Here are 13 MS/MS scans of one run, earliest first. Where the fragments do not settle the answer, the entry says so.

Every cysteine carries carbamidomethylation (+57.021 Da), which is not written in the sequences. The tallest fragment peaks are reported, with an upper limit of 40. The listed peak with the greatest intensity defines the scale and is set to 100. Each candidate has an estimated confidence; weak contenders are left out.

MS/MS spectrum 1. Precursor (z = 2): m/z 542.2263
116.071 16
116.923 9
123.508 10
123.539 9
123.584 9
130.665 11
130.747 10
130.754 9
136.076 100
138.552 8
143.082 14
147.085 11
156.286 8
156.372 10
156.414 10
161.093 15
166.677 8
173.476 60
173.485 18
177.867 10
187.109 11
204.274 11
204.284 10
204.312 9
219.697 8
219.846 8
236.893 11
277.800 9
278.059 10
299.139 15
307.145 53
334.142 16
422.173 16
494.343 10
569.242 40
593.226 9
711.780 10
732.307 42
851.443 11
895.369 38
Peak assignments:
immonium Y 136.08
a(2)+ 161.09
y(2)+ 307.15
b(3)-H2O+ 334.14
y(3)+ 422.17
y(4)+ 569.24
y(5)+ 732.31
y(6)+ 895.37
Possible sequences:
* STYYFDCK - near certain, 99%
Backbone bonds with an ion: 5 of 7; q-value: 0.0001; Order not fixed by the main ion series: S1-T2, C7-K8

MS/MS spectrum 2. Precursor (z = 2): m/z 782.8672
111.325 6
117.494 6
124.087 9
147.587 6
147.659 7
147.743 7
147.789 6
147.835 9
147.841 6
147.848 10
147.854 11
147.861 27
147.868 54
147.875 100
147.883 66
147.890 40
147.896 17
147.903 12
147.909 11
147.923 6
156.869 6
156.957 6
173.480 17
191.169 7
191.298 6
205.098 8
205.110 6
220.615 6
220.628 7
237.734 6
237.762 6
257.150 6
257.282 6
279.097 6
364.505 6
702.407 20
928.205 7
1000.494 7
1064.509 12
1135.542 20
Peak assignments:
y(9)+ 1064.51
y(10)+ 1135.54
Possible sequences:
* EASAAASAQLEDM[Oxidation]VR - toss-up, 60%
* none of these - toss-up, 40%

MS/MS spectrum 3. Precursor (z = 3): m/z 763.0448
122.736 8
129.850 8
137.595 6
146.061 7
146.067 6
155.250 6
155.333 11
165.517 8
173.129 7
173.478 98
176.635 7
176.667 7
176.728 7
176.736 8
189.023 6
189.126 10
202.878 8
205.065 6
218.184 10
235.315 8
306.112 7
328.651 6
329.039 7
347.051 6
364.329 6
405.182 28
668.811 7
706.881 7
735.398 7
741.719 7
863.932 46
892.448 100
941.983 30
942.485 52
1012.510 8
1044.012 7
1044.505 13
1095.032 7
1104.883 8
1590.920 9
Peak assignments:
a(2)+ 173.13
int TGM[Oxidation] 306.11
b(4)+ 405.18
y(13)++ 735.40
parent-CH4SO+++ 741.72
y(15)++ 863.93
y(16)++ 892.45
y(17)++ 941.98
y(17)++ M+1 942.49
y(19)++ 1044.01
y(19)++ M+1 1044.51
Possible sequences:
* VTGM[Oxidation]VGPCNITSLPSEEPARR - very likely, 90%
Backbone bonds with an ion: 5 of 20; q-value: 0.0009; Order not fixed by the main ion series: V1-T2, G3-M4, P7-C8, N9-R21

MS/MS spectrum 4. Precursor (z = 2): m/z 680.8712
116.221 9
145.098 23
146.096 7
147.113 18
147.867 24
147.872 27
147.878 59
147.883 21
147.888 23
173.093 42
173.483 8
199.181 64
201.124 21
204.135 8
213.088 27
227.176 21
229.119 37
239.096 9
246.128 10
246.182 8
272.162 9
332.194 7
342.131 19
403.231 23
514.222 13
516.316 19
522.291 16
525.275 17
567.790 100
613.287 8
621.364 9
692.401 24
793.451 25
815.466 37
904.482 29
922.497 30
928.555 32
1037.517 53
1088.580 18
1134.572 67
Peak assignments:
int TA-CO 145.10
y(1)+ 147.11
int TA 173.09
a(2)+ 199.18
int EV-CO 201.12
int PD 213.09
b(2)+ 227.18
int EV 229.12
y(2)+ 246.18
int TAV 272.16
int PDE 342.13
y(4)+ 522.29
y(10)++ 567.79
int PDETAV 613.29
y(5)+ 621.36
y(6)+ 692.40
y(7)+ 793.45
y(8)-H2O+ 904.48
y(8)+ 922.50
y(9)+ 1037.52
y(10)+ 1134.57
Possible sequences:
* ILPDETAVFEVK - near certain, 99%
Backbone bonds with an ion: 9 of 11; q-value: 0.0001; Order not fixed by the main ion series: F9-E10

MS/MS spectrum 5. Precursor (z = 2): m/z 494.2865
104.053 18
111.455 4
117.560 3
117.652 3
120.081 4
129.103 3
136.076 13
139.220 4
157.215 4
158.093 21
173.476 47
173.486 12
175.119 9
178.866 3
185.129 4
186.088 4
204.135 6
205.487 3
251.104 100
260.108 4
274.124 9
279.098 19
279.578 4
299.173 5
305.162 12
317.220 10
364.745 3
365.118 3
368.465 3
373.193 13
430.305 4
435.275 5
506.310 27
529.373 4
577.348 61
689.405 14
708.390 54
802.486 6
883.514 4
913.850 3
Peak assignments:
y(1)-H2O+ 129.10
a(2)+ 158.09
b(2)+ 186.09
y(2)+ 204.14
b(3)+ 299.17
y(3)+ 317.22
y(4)+ 430.31
y(5)+ 529.37
y(6)+ 689.41
y(7)+ 802.49
Possible sequences:
* NALCVLLGK - very likely, 90%
Backbone bonds with an ion: 6 of 8; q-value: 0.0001; Order not fixed by the main ion series: N1-A2, G8-K9
Probably mixed in: DYMAALFR, charge 2, m/z 493.74; its peaks: y(1)+ 175.12, b(2)+ 279.10, y(3)+ 435.28, y(4)+ 506.31, y(5)+ 577.35, y(6)+ 708.39

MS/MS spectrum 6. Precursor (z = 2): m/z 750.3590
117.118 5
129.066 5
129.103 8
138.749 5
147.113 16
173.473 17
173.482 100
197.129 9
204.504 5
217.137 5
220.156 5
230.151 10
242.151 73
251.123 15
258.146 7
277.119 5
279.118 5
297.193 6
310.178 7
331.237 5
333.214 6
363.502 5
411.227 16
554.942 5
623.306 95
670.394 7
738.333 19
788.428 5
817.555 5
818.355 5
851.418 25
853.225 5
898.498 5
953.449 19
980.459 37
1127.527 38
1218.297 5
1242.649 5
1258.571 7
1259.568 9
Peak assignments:
b(2)+ 129.07
y(1)-H2O+ 129.10
y(1)+ 147.11
b(3)+ 242.15
int MF-CO 251.12
int FE 277.12
int MF 279.12
y(2)+ 310.18
y(3)+ 411.23
y(5)+ 623.31
y(6)+ 738.33
y(7)+ 851.42
y(8)+ 980.46
y(9)+ 1127.53
y(10)+ 1258.57
y(10)+ M+1 1259.57
Possible sequences:
* GALMFEIDPDTYK - near certain, 99%
Backbone bonds with an ion: 10 of 12; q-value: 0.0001; Order not fixed by the main ion series: G1-A2, P9-D10

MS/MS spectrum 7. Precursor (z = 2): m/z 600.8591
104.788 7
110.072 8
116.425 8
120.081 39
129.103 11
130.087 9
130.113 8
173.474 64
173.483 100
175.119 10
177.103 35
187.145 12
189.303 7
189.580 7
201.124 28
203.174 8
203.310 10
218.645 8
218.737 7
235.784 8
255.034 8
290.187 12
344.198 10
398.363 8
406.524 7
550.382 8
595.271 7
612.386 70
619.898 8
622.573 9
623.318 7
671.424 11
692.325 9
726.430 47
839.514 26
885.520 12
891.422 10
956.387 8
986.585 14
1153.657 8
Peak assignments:
immonium F 120.08
y(1)+ 175.12
a(2)+ 187.15
b(3)-H2O+ 344.20
y(6)+ 612.39
y(7)+ 726.43
y(8)+ 839.51
y(9)+ 986.59
Possible sequences:
* LTFLNPGAIVR - near certain, 99%
Backbone bonds with an ion: 5 of 10; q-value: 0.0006; Order not fixed by the main ion series: L1-T2, P6-V10

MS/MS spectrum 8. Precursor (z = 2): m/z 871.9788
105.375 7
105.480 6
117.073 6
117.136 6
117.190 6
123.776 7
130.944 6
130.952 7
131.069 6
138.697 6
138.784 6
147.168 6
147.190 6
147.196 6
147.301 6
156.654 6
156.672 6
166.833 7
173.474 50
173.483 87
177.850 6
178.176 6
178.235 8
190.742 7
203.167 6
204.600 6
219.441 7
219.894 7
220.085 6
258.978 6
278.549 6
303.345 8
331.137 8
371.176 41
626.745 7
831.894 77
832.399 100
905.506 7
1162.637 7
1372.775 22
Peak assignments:
b(3)+ 371.18
y(8)+ 905.51
y(11)+ 1162.64
y(13)+ 1372.78
Possible sequences:
* CPLPLGTVPLYSVAQK - toss-up, 60%
* none of these - toss-up, 40%

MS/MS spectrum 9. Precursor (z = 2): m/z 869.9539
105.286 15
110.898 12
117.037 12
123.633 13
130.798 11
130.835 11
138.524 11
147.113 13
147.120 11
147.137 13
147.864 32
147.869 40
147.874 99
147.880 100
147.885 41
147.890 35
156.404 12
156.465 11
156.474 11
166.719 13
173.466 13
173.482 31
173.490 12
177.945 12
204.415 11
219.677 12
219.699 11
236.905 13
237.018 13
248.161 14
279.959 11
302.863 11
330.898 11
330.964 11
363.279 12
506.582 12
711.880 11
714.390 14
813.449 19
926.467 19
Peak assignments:
y(1)+ 147.11
y(2)+ 248.16
b(7)+ 813.45
y(8)+ 926.47
Possible sequences:
* LRSEEVVPGVFYDTK - very likely, 90%
Backbone bonds with an ion: 3 of 14; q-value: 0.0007; Order not fixed by the main ion series: L1-V7, P8-D13

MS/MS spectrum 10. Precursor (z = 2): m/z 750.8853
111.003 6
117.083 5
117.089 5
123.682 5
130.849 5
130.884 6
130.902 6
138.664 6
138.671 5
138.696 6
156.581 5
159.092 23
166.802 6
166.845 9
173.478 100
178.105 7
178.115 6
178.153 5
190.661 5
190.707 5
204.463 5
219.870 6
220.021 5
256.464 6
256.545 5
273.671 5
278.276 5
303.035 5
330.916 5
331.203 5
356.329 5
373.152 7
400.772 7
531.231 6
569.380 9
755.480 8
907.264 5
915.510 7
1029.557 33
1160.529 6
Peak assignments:
immonium W 159.09
b(3)+ 373.15
y(5)+ 569.38
y(7)+ 755.48
y(8)+ 915.51
y(9)+ 1029.56
Possible sequences:
* DAWVNCSVPALLR - very likely, 90%
Backbone bonds with an ion: 5 of 12; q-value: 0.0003; Order not fixed by the main ion series: D1-W3, S7-V8, P9-R13

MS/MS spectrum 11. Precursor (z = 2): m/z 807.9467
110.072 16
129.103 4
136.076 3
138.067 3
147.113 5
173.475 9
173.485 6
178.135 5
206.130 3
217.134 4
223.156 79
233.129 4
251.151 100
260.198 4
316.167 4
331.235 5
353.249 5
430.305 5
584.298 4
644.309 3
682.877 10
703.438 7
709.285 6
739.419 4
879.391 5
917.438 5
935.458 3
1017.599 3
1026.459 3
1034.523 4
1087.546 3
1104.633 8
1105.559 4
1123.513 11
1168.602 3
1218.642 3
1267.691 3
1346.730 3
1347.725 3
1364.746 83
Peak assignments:
immonium H 110.07
y(1)-H2O+ 129.10
immonium Y 136.08
y(1)+ 147.11
a(2)+ 223.16
b(2)+ 251.15
y(2)+ 260.20
y(3)+ 331.24
y(4)+ 430.31
b(11)-H2O++ 584.30
y(13)++ 682.88
y(7)+ 703.44
y(14)++ 739.42
y(10)+ 1017.60
y(11)+ 1104.63
y(12)+ 1267.69
y(13)-H2O+ 1346.73
y(13)-NH3+ 1347.73
y(13)+ 1364.75
Possible sequences:
* HLPYSNSISSVVALK - near certain, 99%
Backbone bonds with an ion: 10 of 14; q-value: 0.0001; Order not fixed by the main ion series: N6-I8, S9-V11

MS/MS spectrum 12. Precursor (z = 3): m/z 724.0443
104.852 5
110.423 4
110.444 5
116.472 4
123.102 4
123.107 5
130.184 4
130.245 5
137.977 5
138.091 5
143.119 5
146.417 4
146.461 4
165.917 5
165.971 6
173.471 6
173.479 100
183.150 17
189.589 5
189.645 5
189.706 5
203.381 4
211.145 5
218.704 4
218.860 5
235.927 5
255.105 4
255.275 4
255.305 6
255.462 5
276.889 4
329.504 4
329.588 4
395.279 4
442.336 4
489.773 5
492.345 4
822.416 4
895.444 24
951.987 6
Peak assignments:
a(2)+ 143.12
y(9)++ 489.77
y(16)++ 895.44
y(17)++ 951.99
Possible sequences:
* AVPLFADTYVDREFGTGALK - toss-up, 60%
* none of these - toss-up, 40%

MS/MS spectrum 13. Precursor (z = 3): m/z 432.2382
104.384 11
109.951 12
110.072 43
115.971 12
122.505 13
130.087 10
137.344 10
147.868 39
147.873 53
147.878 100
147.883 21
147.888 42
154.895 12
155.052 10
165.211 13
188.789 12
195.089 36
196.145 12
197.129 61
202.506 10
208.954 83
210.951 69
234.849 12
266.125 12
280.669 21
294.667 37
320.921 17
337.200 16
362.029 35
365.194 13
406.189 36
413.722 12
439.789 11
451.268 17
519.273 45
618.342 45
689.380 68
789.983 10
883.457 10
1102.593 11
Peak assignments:
immonium H 110.07
int GHA 266.13
b(6)-H2O++ 294.67
int GLGH 365.19
y(3)+ 406.19
y(7)++ 413.72
b(5)-H2O+ 451.27
y(4)+ 519.27
y(5)+ 618.34
y(6)+ 689.38
y(8)+ 883.46
b(11)-H2O+ 1102.59
Possible sequences:
* QLGLGHAVLCAR - near certain, 99%
Backbone bonds with an ion: 6 of 11; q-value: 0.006; Order not fixed by the main ion series: Q1-L4, C10-R12

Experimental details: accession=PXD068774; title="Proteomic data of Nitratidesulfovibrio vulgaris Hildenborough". Sample organism: Nitratidesulfovibrio vulgaris str. Hildenborough. The study examines how the sulfonamide antibiotic sulfamethoxazole (SMX) affects the physiology and proteome of the sulfate-reducing bacterium Nitratidesulfovibrio vulgaris Hildenborough, which transforms SMX anaerobically. Triplicate cultures grown on hydrogen plus acetate with sulfate, with or without 100 µM SMX, and SMX cultures grown with lactate and sulfate were harvested in stationary phase for label-free shotgun proteomics. Conditions of this sample: strain: Hildenborough DSM 644; material: whole cell pellet; treatment: no sulfamethoxazole; dose: 0 µM; medium: hydrogen, acetate, sulfate; time: day 31, late stationary phase; extract: tryptic digest of crude extract. Protease used: trypsin. Note that the data were acquired on Orbitrap Fusion with HCD fragmentation.